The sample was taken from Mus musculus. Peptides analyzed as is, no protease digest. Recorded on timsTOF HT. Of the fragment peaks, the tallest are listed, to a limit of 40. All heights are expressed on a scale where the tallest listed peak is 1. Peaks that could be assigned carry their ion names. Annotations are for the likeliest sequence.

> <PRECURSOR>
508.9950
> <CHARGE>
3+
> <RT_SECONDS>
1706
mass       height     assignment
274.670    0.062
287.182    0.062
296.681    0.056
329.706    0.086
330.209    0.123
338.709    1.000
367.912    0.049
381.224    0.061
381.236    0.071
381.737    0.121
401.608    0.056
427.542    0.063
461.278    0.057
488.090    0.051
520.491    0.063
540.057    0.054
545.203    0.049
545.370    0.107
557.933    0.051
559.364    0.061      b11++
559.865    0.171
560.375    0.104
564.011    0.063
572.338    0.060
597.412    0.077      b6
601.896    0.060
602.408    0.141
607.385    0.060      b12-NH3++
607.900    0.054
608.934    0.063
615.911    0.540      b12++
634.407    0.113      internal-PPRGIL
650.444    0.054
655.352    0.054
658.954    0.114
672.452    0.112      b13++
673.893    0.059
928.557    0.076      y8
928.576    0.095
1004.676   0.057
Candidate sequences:
1) KAIGVKPPRGILLY (0.90)
Modified residues: none
Formula: C73H125N19O16
Backbone bonds with an ion: 4 of 13
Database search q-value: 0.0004
From protein: Transitional endoplasmic reticulum ATPase (Vcp, Q01853)
Position in protein: 231-244
Species: Mus musculus